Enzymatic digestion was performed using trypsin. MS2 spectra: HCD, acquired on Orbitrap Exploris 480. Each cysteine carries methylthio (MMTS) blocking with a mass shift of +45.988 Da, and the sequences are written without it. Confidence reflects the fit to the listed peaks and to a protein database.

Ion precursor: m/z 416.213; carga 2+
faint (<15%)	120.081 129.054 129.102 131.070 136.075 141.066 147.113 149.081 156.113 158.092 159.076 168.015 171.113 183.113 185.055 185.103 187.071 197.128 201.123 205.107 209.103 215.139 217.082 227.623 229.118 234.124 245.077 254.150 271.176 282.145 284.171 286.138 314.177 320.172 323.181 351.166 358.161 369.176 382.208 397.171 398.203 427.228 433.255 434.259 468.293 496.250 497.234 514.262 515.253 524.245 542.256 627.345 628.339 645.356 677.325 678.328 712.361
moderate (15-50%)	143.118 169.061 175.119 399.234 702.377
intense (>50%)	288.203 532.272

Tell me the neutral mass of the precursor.
In daltons, 830.411, from (m/z − 1.00728) × 2.

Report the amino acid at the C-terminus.
The residue is arginine (R).

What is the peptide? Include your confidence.
EGLDELR
P(correct): 99%

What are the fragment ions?
143.12 -> int. GL-CO | 158.09 -> y1-NH3 | 159.08 -> a2 | 169.06 -> b2-H2O | 171.11 -> int. GL | 175.12 -> y1 | 187.07 -> b2 | 201.12 -> int. LD-CO | 217.08 -> int. DE-CO | 229.12 -> int. LD | 245.08 -> int. DE | 271.18 -> y2-NH3 | 282.15 -> b3-H2O | 286.14 -> int. GLD | 288.20 -> y2 | 314.18 -> y5-H2O 2+ | 323.18 -> y5 2+ | 358.16 -> int. LDE | 397.17 -> b4-H2O | 399.23 -> y3-H2O | 514.26 -> y4-H2O | 532.27 -> y4 | 627.35 -> y5-H2O | 645.36 -> y5 | 702.38 -> y6

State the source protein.
Sas10 C-terminal domain-containing protein (Mp_4g18120, A0AAF6BB54), residues 245 to 251; it is shared, with other genes numbering 1.

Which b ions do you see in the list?
b2.

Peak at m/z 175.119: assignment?
m/z 175.119 = y1; the last residue (R), charge 1+.

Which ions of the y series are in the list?
y1, y2, y4, y5 and y6.